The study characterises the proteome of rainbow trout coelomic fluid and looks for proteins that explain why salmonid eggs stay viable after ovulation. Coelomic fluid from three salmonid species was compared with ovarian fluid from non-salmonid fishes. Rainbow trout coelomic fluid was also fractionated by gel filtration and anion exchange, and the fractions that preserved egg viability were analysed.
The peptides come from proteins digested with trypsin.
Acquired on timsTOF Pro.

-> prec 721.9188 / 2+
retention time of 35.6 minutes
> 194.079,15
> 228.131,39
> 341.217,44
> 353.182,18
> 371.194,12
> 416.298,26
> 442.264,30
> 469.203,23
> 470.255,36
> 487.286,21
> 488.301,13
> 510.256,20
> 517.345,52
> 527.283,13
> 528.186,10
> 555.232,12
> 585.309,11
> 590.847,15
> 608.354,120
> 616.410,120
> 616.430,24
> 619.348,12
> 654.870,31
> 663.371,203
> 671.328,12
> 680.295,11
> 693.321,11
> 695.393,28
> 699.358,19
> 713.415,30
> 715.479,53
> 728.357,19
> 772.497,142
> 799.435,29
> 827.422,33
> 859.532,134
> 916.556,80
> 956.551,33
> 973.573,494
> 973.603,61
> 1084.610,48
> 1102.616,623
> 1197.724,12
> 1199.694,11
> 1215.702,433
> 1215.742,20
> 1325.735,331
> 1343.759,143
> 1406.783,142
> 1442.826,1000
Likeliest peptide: VQIEGGSGVVTLKR
Reliability: very high
Other possibilities: n/a
Modified residues: none
Theoretical neutral mass: 1441.8253 Da
Precursor mass error: -1.5 ppm
Bonds covered: 11 of 13
From protein: Complement C3-like (LOC116042833, A0A8C9WYS2)
Measured neutral mass: 1441.823 Da
Residues whose order the peaks leave open: L12-R14
Fragment matches:
> 194.079,15 (?)
> 228.131,39 (b2)
> 341.217,44 (b3)
> 353.182,18 (?)
> 371.194,12 (?)
> 416.298,26 (y3)
> 442.264,30 (a4)
> 469.203,23 (?)
> 470.255,36 (b4)
> 487.286,21 (y10++)
> 488.301,13 (?)
> 510.256,20 (b5-NH3)
> 517.345,52 (y4)
> 527.283,13 (b5)
> 528.186,10 (?)
> 555.232,12 (?)
> 585.309,11 (?)
> 590.847,15 (?)
> 608.354,120 (y12++)
> 616.410,120 (y5)
> 616.430,24 (?)
> 619.348,12 (?)
> 654.870,31 (?)
> 663.371,203 (y13-H2O++)
> 671.328,12 (b7)
> 680.295,11 (?)
> 693.321,11 (?)
> 695.393,28 (?)
> 699.358,19 (?)
> 713.415,30 (prec-NH3++)
> 715.479,53 (y6)
> 728.357,19 (b8)
> 772.497,142 (y7)
> 799.435,29 (?)
> 827.422,33 (b9)
> 859.532,134 (y8)
> 916.556,80 (y9)
> 956.551,33 (y10-NH3)
> 973.573,494 (y10)
> 973.603,61 (?)
> 1084.610,48 (y11-H2O)
> 1102.616,623 (y11)
> 1197.724,12 (?)
> 1199.694,11 (?)
> 1215.702,433 (y12)
> 1215.742,20 (?)
> 1325.735,331 (y13-H2O)
> 1343.759,143 (y13)
> 1406.783,142 (?)
> 1442.826,1000 (prec)